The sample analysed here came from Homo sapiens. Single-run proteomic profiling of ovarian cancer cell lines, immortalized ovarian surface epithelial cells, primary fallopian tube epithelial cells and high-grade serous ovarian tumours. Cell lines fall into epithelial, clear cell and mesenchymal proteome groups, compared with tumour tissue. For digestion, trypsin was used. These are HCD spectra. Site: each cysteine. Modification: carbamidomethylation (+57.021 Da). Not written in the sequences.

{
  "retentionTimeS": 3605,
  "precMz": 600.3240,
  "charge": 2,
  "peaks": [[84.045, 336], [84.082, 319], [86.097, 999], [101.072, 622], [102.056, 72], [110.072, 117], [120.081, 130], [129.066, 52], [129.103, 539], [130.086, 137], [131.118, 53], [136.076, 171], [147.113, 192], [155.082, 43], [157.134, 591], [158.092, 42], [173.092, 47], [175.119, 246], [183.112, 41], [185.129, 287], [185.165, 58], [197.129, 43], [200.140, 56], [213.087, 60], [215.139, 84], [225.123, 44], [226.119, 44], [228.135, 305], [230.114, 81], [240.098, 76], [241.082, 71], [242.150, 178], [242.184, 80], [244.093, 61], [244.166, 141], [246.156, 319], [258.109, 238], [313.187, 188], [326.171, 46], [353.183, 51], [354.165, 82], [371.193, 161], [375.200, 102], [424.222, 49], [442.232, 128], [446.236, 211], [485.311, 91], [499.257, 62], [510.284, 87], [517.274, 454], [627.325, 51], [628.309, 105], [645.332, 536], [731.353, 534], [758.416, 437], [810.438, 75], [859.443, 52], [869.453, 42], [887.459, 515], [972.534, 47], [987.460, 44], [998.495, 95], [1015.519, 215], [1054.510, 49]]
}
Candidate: ALQELQAAQ(deam)AR 0.99
Mods: deamidation on Q9
Molecular formula: C50H86N16O18
Calculated mass: 1198.6306 Da
Mass error: +2.4 ppm
Matched intensity: 65%
Bonds covered: 9 of 10
Source protein: KN motif and ankyrin repeat domain-containing protein 2 (KANK2, Q63ZY3)
Position in protein: 299-309
Protein's organism: Homo sapiens
Measured neutral mass: 1198.633 Da
Matched peaks: {"84.045": "immonium E-H2O", "86.097": "immonium L/I", "101.072": "immonium Q", "102.056": "immonium E", "157.134": "a2", "158.092": "y1-NH3", "175.119": "y1", "185.129": "b2", "230.114": "int QE-CO", "240.098": "int QE-H2O", "242.150": "int LQ", "246.156": "y2", "258.109": "int QE", "313.187": "b3", "353.183": "int LQE-H2O", "371.193": "int LQE", "375.200": "y3", "424.222": "b4-H2O", "442.232": "b4", "446.236": "y4", "499.257": "y9-H2O^2+", "517.274": "y5", "628.309": "y6-NH3", "645.332": "y6", "758.416": "y7", "869.453": "y8-H2O", "887.459": "y8", "998.495": "y9-NH3", "1015.519": "y9"}